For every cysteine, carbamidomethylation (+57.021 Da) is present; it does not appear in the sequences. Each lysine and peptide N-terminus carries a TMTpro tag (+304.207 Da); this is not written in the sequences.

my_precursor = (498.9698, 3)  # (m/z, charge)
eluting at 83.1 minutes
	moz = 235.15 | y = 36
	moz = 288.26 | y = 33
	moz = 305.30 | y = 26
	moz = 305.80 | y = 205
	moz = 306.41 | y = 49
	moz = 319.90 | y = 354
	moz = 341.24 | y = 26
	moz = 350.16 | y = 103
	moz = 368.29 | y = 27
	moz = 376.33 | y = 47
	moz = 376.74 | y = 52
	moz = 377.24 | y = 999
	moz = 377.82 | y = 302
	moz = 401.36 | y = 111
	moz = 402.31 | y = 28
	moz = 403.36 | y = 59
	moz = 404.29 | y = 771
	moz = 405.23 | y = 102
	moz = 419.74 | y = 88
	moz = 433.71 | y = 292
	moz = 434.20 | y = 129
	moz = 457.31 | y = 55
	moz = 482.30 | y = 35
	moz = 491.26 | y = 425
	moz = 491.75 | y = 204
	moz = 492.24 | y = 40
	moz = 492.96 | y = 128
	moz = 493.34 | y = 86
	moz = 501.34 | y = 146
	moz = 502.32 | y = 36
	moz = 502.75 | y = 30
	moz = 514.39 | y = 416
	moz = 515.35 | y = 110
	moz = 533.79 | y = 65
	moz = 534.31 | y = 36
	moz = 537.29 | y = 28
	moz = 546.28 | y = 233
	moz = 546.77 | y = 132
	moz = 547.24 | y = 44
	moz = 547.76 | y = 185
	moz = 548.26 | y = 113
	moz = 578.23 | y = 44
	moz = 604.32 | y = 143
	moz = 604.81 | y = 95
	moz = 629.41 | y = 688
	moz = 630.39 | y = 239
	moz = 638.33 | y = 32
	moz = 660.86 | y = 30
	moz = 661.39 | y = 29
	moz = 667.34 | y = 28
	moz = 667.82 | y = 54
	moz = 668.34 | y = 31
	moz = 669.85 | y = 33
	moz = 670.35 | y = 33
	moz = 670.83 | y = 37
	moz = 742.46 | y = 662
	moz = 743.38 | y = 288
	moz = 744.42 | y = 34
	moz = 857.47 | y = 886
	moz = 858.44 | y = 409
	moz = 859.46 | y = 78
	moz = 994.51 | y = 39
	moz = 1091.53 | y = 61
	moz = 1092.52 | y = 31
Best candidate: VPHDLDILLR, 99%
Elemental formula: C62[13C]7H116N16[15N]2O18
Precursor error: -1.0 ppm
Cleavages seen: 9 of 9
Precursor neutral mass: 1493.888 Da
Annotation: 377.24 b4++ | 857.47 y7 | 404.29 b1 | 629.41 y5 | 742.46 y6 | 491.26 b6++ | 514.39 y4 | 858.44 y7 isotope | 319.90 b3++ | 433.71 b5++ | 743.38 y6 isotope | 630.39 y5 isotope | 546.28 y9++ | 547.76 b7++ | 501.34 b2 | 604.32 b8++ | 401.36 y3 | 515.35 y4 isotope | 405.23 b1 isotope | 493.34 p-H2O+++ | 376.33 a1 | 994.51 y8 | 502.32 b2 isotope | 482.30 b6-H2O++ | 288.26 y2 | 638.33 b3 | 660.86 b9++ | 402.31 y3 isotope

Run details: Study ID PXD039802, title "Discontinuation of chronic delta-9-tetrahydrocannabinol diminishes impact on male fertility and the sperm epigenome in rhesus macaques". Biological source: Macaca mulatta. Sample details: run type: fraction series; material: seminal fluid; mixed conditions: pre-THC, moderate THC, heavy THC and post-discontinuation samples plus pooled reference. Proteins were subjected to digestion with trypsin. The instrument used was Orbitrap Fusion. Fragment tolerance: 0.5 m/z.